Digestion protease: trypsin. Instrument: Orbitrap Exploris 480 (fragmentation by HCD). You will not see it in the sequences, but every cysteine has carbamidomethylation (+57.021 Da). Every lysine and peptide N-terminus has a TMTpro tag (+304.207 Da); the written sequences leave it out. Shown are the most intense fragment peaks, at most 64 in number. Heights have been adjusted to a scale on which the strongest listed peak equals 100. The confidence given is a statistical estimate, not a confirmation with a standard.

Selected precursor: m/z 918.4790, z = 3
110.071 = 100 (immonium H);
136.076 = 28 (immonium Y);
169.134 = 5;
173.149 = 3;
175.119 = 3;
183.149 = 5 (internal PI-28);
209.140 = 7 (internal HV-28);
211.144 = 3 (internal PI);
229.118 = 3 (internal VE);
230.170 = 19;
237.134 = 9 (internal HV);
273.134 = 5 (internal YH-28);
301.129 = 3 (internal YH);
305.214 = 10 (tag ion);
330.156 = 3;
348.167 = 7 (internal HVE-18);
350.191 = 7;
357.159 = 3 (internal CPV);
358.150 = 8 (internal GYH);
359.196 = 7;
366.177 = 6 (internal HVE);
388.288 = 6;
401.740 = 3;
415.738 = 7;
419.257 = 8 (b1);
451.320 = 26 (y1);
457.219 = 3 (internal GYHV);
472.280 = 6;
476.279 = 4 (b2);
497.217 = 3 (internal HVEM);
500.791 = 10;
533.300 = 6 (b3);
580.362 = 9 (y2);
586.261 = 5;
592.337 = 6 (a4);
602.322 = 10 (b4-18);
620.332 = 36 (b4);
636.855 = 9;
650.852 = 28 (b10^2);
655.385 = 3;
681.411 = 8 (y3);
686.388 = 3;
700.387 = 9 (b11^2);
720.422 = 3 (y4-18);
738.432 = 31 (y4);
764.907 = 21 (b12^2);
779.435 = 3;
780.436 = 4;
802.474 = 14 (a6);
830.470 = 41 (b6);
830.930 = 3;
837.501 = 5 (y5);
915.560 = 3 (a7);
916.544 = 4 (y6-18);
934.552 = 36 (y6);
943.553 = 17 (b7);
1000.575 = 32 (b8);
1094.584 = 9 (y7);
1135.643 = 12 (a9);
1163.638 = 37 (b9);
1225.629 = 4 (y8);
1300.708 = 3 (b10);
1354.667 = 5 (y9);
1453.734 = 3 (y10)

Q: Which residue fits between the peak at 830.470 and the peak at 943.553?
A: The two peaks differ by 113.083; this matches leucine or isoleucine (L/I), residue mass 113.084.

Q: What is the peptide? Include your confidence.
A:
1. NGGSPIIGYHVEMCPVGTEK - confident

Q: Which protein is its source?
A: Titin (TTN, Q8WZ42), residues 15238 to 15257.